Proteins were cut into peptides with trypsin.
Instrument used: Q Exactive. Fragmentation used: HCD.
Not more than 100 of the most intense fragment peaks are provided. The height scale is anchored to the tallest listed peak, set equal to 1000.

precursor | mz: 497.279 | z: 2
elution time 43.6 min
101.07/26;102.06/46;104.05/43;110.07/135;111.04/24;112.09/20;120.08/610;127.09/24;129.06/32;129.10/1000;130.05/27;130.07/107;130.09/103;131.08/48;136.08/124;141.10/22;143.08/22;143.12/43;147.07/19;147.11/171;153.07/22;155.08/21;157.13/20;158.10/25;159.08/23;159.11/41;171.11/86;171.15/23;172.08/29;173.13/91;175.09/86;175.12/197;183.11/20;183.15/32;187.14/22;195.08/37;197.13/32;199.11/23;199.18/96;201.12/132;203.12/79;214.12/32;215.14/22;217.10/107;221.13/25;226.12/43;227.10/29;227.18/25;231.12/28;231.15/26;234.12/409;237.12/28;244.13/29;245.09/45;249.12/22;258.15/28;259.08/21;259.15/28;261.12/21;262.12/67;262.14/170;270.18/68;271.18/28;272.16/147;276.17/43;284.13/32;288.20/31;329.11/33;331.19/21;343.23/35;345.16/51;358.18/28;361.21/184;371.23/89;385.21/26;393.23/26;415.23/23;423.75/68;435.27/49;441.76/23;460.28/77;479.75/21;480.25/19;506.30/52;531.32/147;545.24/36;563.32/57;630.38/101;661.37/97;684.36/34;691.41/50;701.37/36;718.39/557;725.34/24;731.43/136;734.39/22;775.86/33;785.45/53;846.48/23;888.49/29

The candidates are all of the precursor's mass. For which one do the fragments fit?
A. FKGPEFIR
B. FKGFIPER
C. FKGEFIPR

A

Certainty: 99%
Assignments: 102.06 (immonium E); 112.09 (immonium R-NH3); 120.08 (immonium F); 175.12 (y1); 259.15 (b2-NH3); 271.18 (y2-NH3); 276.17 (b2); 284.13 (int. GPE); 288.20 (y2); 331.19 (y5++); 415.23 (y7-NH3++); 423.75 (y7++); 435.27 (y3); 661.37 (y5); 701.37 (y6-NH3); 718.39 (y6); 846.48 (y7)